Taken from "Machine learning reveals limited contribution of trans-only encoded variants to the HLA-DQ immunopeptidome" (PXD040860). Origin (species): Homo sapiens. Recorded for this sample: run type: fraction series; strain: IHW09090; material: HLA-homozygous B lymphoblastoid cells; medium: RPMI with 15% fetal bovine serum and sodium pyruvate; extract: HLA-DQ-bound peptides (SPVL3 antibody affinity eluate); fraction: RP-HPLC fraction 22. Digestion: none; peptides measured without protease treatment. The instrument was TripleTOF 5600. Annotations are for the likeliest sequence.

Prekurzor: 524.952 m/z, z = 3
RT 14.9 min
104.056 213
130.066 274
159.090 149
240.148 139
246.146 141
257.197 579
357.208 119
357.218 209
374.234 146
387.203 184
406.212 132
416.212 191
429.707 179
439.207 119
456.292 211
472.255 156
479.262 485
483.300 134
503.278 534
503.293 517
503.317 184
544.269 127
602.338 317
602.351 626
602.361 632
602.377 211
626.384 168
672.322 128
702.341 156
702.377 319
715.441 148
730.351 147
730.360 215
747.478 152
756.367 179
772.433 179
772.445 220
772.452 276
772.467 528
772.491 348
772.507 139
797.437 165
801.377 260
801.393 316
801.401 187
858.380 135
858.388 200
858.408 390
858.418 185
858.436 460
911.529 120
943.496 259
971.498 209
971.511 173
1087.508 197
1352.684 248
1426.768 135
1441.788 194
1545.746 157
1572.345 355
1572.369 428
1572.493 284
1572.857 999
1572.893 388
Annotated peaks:
246.146 → y2
374.234 → y3
503.278 → y4
602.351 → y5
715.441 → y6
772.452 → y7
1441.788 → y12
416.212 → b3
544.269 → b4
730.351 → b5
801.377 → b6
858.408 → b7
429.707 → b7^2+
971.498 → b8
1426.768 → b12
357.218 → y3-17
943.496 → a8
159.090 → imm(W)
Best hit: MQRQWAGLVEKVQ
Match confidence: confident
Modifications: none | Bonds covered: 11 of 12 | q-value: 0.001 | Species: Homo sapiens | Observed mass: 1571.834 Da | Order not fixed by the main ion series: Q2-R3